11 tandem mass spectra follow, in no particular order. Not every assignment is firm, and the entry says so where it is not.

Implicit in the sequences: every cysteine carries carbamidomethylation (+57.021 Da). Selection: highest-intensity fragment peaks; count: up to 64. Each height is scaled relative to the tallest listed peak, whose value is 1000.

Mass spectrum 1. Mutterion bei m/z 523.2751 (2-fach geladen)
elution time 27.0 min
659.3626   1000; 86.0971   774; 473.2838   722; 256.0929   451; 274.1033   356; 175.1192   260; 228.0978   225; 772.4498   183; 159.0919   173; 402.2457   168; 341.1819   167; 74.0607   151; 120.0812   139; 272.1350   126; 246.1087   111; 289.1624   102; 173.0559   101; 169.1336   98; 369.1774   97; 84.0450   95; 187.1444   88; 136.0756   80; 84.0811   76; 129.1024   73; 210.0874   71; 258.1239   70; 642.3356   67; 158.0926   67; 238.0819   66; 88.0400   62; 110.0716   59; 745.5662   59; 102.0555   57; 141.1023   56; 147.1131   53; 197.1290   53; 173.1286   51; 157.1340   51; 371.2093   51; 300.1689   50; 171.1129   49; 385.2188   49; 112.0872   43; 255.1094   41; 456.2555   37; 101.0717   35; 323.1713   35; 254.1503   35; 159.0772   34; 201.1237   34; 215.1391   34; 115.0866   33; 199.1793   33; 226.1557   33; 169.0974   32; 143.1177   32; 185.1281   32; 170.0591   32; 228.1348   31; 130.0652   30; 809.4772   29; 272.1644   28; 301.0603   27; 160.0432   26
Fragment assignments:
- 175.1192: y1+ +R
- 289.1624: y2+ +N
- 402.2457: y3+ +I
- 473.2838: y4+ +A
- 659.3626: y5+ +W
- 772.4498: y6+ +L
- 173.0559: b2+ +DG
- 274.1033: b3+ +T
- 158.0926: y1-NH3+
- 272.1350: y2-NH3+
- 385.2188: y3-NH3+
- 456.2555: y4-NH3+
- 642.3356: y5-NH3+
- 256.0929: b3-H2O+
- 369.1774: b4-H2O+
- 88.0400: a1+
- 246.1087: a3+
- 157.1340: internal AI-CO
- 159.0772: internal GT
- 185.1281: internal AI
- 187.1444: internal TL-CO
- 197.1290: internal TL-H2O
- 215.1391: internal TL
- 228.1348: internal IN
- 258.1239: internal WA
- 300.1689: internal LW
- 371.2093: internal LWA
- 74.0607: immonium T
- 86.0971: immonium L/I
- 112.0872: immonium R-NH3
- 159.0919: immonium W
Proposed peptide: DGTLWAINR
How sure: 99%
Share of listed intensity explained: 74%
From protein: Uncharacterized protein (BN1205_023640, B6KJR0)
Neutral mass: 1044.536 Da

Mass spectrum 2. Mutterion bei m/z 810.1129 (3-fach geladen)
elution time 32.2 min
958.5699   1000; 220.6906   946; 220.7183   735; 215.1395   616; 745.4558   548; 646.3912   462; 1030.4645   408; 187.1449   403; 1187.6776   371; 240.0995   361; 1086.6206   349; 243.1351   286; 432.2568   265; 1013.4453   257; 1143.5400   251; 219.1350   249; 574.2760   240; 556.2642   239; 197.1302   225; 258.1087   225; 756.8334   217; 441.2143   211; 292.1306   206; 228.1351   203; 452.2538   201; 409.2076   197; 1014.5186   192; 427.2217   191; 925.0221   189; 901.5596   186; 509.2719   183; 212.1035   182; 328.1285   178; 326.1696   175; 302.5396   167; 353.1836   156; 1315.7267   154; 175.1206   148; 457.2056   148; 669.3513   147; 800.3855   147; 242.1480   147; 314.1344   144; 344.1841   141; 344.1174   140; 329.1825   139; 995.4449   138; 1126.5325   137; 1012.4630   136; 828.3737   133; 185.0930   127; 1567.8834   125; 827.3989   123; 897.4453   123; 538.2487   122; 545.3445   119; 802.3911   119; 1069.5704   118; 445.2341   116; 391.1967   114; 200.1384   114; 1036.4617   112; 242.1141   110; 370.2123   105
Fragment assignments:
- 175.1206: y1+ +R
- 432.2568: y4+ +GSI
- 545.3445: y5+ +L
- 646.3912: y6+ +T
- 745.4558: y7+ +V
- 901.5596: y9+ +GV
- 958.5699: y10+ +G
- 1086.6206: y11+ +Q
- 1187.6776: y12+ +T
- 1315.7267: y13+ +Q
- 215.1395: b2+ +TI
- 1014.5186: b10+
- 925.0221: y19-NH3++
- 197.1302: b2-H2O+
- 897.4453: b9-H2O+
- 187.1449: a2+
- 329.1825: internal VQT
- 353.1836: internal GPPT
- 452.2538: internal PPTGV
Proposed peptide: TIYQGPPTGVVQTQGGVVTLGSIR
How sure: 99%
Share of listed intensity explained: 39%
Neutral mass: 2427.317 Da

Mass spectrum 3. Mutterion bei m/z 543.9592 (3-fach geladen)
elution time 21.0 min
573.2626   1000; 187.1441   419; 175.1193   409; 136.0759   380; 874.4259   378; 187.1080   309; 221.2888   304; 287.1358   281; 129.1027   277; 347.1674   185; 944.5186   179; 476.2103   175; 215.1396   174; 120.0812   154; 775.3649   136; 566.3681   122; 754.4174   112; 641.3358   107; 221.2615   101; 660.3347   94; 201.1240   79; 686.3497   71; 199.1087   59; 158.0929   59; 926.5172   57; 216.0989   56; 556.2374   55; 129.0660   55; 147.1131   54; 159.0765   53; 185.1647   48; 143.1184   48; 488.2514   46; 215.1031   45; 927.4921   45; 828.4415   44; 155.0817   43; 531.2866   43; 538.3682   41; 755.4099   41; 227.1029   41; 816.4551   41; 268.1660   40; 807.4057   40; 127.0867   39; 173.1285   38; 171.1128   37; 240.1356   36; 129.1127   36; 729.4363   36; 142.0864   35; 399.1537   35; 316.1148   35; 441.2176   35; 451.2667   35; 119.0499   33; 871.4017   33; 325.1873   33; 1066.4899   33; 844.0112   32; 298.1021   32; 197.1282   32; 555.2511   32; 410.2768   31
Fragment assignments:
- 175.1193: y1+ +R
- 347.1674: y3+ +GD
- 476.2103: y4+ +E
- 573.2626: y5+ +P
- 287.1358: y5++
- 686.3497: y6+ +I
- 566.3681: b6+
- 729.4363: b7+ +Y
- 816.4551: b8+ +S
- 944.5186: b9+ +Q
- 158.0929: y1-NH3+
- 555.2511: y5-H2O+
- 556.2374: y5-NH3+
- 926.5172: b9-H2O+
- 927.4921: b9-NH3+
- 538.3682: a6+
- 127.0867: internal GP-CO
- 143.1184: internal LG-CO
- 155.0817: internal GP
- 171.1128: internal LG
- 199.1087: internal PE-CO
- 216.0989: internal SQ
- 227.1029: internal PE
- 268.1660: internal LGP
- 325.1873: internal LGPG
- 399.1537: internal PEGD
- 129.1127: immonium R
- 136.0759: immonium Y
Proposed peptide: KLGPGIYSQIPEGDR
How sure: 99%
Share of listed intensity explained: 51%
Neutral mass: 1628.856 Da

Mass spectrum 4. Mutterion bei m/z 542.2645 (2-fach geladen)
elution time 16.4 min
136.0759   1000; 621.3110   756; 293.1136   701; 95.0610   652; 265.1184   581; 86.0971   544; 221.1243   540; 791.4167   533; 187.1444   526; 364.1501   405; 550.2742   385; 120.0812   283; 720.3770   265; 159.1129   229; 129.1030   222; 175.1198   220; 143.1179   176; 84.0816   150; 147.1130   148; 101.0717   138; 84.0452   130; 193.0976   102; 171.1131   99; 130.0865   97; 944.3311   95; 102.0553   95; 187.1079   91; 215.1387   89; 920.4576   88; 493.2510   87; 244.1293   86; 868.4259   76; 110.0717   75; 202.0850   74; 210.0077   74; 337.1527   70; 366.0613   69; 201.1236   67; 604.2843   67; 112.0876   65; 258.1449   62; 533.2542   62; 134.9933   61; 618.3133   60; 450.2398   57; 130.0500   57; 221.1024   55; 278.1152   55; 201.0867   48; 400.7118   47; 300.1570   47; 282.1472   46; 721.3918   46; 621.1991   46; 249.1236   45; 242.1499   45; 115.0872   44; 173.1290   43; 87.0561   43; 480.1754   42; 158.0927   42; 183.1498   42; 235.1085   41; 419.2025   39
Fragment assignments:
- 175.1198: y1+ +R
- 493.2510: y5+
- 550.2742: y6+ +G
- 621.3110: y7+ +A
- 720.3770: y8+ +V
- 791.4167: y9+ +A
- 920.4576: y10+ +E
- 293.1136: b2+ +YE
- 364.1501: b3+ +A
- 158.0927: y1-NH3+
- 419.2025: y4-NH3+
- 604.2843: y7-NH3+
- 265.1184: a2+
- 533.2542: precursor-H2O++
- 143.1179: internal AV-CO
- 171.1131: internal AV
- 201.0867: internal EA
- 242.1499: internal AVA
- 282.1472: internal EAV-H2O
- 300.1570: internal EAV
- 84.0452: immonium E-H2O
- 102.0553: immonium E
- 112.0876: immonium R-NH3
- 120.0812: immonium F
- 136.0759: immonium Y
Proposed peptide: YEAVAGGGGFR
How sure: 99%
Share of listed intensity explained: 55%
Neutral mass: 1082.514 Da

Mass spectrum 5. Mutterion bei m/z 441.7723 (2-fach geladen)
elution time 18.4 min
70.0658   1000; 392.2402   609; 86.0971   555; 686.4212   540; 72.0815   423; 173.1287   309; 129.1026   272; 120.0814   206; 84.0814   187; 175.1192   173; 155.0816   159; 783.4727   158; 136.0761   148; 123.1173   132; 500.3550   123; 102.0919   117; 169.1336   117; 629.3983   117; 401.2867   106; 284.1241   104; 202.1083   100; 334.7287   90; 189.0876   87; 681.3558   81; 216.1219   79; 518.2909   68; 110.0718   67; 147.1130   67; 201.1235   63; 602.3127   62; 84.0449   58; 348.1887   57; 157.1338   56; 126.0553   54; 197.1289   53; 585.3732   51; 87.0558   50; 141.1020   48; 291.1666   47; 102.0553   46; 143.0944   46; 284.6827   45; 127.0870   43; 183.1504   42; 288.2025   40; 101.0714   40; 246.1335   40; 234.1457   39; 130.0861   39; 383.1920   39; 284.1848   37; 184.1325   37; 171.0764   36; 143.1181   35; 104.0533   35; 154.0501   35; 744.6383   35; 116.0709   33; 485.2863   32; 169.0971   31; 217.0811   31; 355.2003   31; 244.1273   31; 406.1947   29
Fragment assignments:
- 175.1192: y1+ +R
- 288.2025: y2+ +I
- 401.2867: y3+ +I
- 500.3550: y4+ +V
- 629.3983: y5+ +E
- 686.4212: y6+ +G
- 783.4727: y7+ +P
- 392.2402: y7++
- 197.1289: b2+ +VP
- 383.1920: b4+ +GE
- 169.1336: a2+
- 355.2003: a4+
- 127.0870: internal PG-CO
- 155.0816: internal PG
- 284.1241: internal PGE
- 70.0658: immonium P
- 72.0815: immonium V
- 84.0449: immonium E-H2O
- 86.0971: immonium L/I
- 102.0553: immonium E
Proposed peptide: VPGEVIIR
How sure: 99%
Share of listed intensity explained: 58%
From protein: Rhoptry protein ROP7 (BN1205_050030, A0A0F7UNS7)
Neutral mass: 881.530 Da

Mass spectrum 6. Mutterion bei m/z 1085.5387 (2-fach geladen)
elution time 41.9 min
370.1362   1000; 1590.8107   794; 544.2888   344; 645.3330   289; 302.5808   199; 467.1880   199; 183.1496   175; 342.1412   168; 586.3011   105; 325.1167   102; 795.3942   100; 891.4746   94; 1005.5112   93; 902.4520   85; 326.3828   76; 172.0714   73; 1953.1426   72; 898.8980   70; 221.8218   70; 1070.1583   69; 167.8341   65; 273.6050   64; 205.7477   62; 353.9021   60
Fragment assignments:
- 544.2888: y5+
- 645.3330: y6+ +T
- 891.4746: y8+ +FV
- 1005.5112: y9+ +N
- 1590.8107: y15+
- 370.1362: b4+
- 467.1880: b5+ +P
- 342.1412: a4+
- 172.0714: internal GN
- 586.3011: internal PGGFNL
Proposed peptide: [Gln->pyro-Glu]-QSGNPLPGGFNLNFVTPSGQR
How sure: 90%
Share of listed intensity explained: 71%
From protein: Apical membrane antigen 1 (AMA1, B6KAM0)
Neutral mass: 2169.063 Da

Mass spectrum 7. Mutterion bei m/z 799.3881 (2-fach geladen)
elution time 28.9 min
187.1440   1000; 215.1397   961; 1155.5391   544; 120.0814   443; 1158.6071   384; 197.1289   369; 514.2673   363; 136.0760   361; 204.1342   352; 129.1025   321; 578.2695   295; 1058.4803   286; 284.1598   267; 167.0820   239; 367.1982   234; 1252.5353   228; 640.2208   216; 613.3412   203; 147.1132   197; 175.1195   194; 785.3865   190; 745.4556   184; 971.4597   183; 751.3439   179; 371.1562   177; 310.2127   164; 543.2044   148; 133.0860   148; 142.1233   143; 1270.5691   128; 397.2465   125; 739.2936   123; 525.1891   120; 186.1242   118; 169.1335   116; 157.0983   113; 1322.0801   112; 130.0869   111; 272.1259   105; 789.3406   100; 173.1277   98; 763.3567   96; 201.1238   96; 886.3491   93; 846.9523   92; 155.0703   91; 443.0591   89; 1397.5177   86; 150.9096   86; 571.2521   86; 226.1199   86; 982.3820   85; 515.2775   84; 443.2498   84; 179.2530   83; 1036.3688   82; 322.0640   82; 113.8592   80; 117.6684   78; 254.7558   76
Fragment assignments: no assignments
Proposed peptide: none found
Neutral mass: 1596.762 Da

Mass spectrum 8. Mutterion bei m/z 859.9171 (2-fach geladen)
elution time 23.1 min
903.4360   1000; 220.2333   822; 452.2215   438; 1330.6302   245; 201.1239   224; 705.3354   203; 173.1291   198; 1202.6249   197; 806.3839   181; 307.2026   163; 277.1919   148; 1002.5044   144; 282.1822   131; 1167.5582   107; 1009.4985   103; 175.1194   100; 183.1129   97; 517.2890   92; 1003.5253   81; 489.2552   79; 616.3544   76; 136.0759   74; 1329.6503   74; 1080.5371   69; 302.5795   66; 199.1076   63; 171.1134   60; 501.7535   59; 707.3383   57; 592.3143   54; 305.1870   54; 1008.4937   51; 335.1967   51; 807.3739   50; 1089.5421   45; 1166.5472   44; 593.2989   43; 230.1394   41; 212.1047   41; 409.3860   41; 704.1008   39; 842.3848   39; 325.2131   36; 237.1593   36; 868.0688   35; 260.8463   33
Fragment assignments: no assignments
Proposed peptide: none found
Neutral mass: 1717.820 Da

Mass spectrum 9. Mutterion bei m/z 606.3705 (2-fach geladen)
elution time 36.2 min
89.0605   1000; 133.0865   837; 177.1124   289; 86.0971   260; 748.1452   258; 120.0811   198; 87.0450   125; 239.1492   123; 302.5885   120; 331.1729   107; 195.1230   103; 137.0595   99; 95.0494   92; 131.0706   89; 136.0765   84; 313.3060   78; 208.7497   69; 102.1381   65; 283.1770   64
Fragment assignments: no assignments
Proposed peptide: unidentified
Neutral mass: 1210.726 Da

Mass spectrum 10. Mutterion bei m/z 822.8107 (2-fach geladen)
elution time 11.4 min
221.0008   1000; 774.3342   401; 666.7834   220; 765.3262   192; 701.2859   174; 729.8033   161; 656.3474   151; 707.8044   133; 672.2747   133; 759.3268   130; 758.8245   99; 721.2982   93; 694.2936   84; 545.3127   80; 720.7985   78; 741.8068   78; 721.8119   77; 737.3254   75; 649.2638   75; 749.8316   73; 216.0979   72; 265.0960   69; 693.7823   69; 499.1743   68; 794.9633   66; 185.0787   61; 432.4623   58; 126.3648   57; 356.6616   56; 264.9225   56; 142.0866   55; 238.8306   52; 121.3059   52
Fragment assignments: no assignments
Proposed peptide: no peptide assigned
Neutral mass: 1643.607 Da

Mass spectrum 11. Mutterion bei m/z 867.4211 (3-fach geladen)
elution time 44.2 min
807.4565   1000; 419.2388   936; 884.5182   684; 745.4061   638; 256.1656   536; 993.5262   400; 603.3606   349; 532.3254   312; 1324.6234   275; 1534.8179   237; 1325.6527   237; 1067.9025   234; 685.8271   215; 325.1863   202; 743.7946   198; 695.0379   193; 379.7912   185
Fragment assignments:
- 419.2388: y3+ +PFR
- 532.3254: y4+ +L
- 603.3606: y5+ +A
- 807.4565: y7+ +GF
- 993.5262: y8+ +W
- 1324.6234: y11+ +DSE
- 256.1656: b3+ +AAL
Proposed peptide: AALVSSAAGTEGNFDSEWGFALPFR
How sure: 90%
Share of listed intensity explained: 56%
From protein: Rhoptry kinase family protein ROP11 (Incomplete catalytic triad) (BN1205_068600, B9Q8A9)
Neutral mass: 2599.241 Da

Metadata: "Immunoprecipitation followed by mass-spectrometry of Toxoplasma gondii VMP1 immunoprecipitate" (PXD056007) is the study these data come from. The biological material was derived from Toxoplasma gondii RH. Sample conditions: strain: RH TIR1; material: tachyzoites grown in human foreskin fibroblasts; genotype: VMP1 auxin-inducible degron, HA-tagged; treatment: no auxin (IAA); time: 48 h post-infection; extract: anti-HA immunoprecipitate. Digestion enzyme: trypsin. Tandem mass spectra were obtained on Q Exactive HF by means of HCD fragmentation.